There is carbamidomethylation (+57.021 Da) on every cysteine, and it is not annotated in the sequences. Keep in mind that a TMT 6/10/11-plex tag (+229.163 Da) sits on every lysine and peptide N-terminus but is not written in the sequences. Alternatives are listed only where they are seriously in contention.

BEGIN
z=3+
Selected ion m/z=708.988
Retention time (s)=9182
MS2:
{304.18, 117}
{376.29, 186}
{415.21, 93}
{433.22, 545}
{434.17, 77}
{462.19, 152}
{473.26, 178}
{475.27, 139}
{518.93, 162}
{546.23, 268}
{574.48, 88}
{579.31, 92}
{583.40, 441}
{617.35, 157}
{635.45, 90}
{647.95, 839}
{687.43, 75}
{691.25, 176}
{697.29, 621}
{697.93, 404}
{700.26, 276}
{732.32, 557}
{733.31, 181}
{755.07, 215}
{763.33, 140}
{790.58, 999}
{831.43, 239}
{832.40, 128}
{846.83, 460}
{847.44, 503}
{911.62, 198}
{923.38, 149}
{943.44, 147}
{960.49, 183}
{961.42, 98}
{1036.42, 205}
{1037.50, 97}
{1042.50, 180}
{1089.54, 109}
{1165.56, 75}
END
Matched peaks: y2 304.18, y3-18 415.21, y3 433.22, y3 iso1 434.17, b5^2+ 462.19, b6^2+ 518.93, y4 546.23, b7-18^2+ 574.48, b7^2+ 583.40, y5 617.35, b8^2+ 647.95, b9^2+ 697.29, y6 732.32, y6 iso1 733.31, b10^2+ 755.07, b4 763.33, b11^2+ 790.58, y7 831.43, y7 iso1 832.40, b12^2+ 846.83, b13^2+ 911.62, b5 923.38, y8-17 943.44, y8 960.49, y8 iso1 961.42, b6 1036.42, b6 iso1 1037.50, y9 1089.54, b7 1165.56
Best match: CNMQCLEEVDALEER (prob. 0.99)
Chemical formula: C82[13C]4H142N23[15N]O32S3 | Calculated monoisotopic mass: 2123.9489 Da | Bonds covered: 10 of 14 | Precursor neutral mass: 2123.942 Da | Order taken from the database: C1-Q4, E14-R15

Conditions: The biological source of the sample is Rattus norvegicus. Experimental condition: strain: Han Wistar (RjHan:WI); time: 12 weeks on diet; diet: CDAA and CSAA animals mixed in one TMT plex. The proteins were cleaved with trypsin. Measured on Orbitrap Fusion Lumos (CID). Fragments were measured at unit resolution, so match them within 0.5 m/z.